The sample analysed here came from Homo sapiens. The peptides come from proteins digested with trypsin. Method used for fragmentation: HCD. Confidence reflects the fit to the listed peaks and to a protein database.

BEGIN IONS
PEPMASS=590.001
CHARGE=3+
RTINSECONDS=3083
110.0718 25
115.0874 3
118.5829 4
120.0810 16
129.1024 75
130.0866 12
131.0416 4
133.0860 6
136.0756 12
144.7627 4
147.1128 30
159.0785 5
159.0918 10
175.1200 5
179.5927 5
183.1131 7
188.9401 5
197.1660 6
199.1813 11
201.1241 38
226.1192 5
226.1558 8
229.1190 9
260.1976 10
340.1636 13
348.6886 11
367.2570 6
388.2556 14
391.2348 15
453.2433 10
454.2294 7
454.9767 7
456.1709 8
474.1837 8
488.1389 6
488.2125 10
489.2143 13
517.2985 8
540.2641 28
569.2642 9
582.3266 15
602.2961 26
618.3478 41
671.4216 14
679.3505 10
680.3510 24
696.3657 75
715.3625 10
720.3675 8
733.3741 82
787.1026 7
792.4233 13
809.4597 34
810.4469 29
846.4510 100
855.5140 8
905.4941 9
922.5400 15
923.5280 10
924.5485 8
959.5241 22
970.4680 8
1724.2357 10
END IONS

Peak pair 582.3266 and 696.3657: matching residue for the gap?
They sit 114.0391 apart, and that matches asparagine (N) (residue mass 114.0429).

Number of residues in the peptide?
16 residues.

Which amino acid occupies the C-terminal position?
Lysine (K).

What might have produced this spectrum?
DLKPQNLLIN(deam)TEGAIK
ID confidence: 99%

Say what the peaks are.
{"129.1024": "y(1)-18", "130.0866": "y(1)-17", "147.1128": "y(1)", "201.1241": "a(2)", "226.1192": "PQ internal", "226.1558": "KP internal", "229.1190": "b(2)", "260.1976": "y(2)", "340.1636": "PQN internal", "348.6886": "b(6)^2", "388.2556": "y(4)", "453.2433": "PQNL internal", "517.2985": "y(5)", "582.3266": "b(5)", "618.3478": "y(6)", "679.3505": "b(6)-17", "696.3657": "b(6)", "715.3625": "y(7)-18", "733.3741": "y(7)", "792.4233": "b(7)-17", "809.4597": "b(7)", "846.4510": "y(8)", "922.5400": "b(8)"}